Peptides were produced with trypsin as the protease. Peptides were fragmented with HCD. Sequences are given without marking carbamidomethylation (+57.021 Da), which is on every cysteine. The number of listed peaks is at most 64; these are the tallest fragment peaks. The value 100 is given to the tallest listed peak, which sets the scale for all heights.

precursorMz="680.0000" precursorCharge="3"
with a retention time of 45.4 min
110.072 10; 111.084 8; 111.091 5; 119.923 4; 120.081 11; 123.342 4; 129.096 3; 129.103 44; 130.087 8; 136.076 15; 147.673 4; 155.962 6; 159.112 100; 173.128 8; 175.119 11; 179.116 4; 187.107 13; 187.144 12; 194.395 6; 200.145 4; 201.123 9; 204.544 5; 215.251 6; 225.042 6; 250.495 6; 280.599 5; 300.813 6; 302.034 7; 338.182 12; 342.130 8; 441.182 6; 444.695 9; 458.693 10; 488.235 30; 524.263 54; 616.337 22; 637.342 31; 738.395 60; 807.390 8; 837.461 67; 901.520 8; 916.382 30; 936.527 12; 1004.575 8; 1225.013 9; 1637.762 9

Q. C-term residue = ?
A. Arginine (R)

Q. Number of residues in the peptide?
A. A total of 17 residues.

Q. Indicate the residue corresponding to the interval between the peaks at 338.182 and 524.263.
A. gap=186.081; residue=tryptophan (W); residue mass=186.079

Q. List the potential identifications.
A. SVPSHTYSNEVVTLWYR
Estimated confidence: probable

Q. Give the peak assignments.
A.
159.11	a2
837.46	y6
738.40	y5
524.26	y3
637.34	y4
136.08	imm Y
187.11	b2
936.53	y7
338.18	y2
175.12	y1
110.07	imm H
201.12	VT internal
173.13	VT-CO internal